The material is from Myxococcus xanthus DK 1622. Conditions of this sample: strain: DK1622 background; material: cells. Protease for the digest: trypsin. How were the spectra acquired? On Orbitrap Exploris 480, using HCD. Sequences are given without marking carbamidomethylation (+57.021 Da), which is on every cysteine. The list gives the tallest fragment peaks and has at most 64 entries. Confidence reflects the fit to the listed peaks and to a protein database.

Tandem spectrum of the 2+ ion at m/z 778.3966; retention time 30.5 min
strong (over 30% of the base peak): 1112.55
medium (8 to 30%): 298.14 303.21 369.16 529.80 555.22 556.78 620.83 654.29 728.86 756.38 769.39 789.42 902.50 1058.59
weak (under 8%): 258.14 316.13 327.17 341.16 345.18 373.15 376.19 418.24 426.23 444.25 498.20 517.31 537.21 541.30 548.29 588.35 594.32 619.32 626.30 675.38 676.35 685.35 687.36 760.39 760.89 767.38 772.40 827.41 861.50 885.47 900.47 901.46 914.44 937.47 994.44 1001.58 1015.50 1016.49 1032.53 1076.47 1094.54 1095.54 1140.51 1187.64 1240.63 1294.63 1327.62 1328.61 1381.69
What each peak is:
y4: 548.29
y5 +A: 619.32
y6 +H: 756.38
y7 +A: 827.41
y8 +S: 914.44
y9 +T: 1015.50
y10 +P: 1112.55
y10++: 556.78
y11++ +K: 620.83
y12++ +E: 685.35
y13++ +S: 728.86
b4: 444.25
b5 +P: 541.30
b9: 937.47
b13: 1381.69
y10-H2O: 1094.54
y12-H2O++: 676.35
b3-H2O: 298.14
b4-H2O: 426.23
prec-H2O++: 769.39
EK internal: 258.14
SEK-H2O internal: 327.17
SEK internal: 345.18
y10-H2O isotope: 1095.54
Best match: VSEKPTSAHAMIER
Estimated confidence: 0.99
Chemical formula: C65H110N20O22S
Mass error: -2.4 ppm
Share of listed intensity explained: 52%
Bond coverage: 11 of 13
Protein: exoribonuclease II (MXAN_0024, Q1DGB6)
Position in protein: 365-378
Organism: Myxococcus xanthus
Termini: one end was not made by the enzyme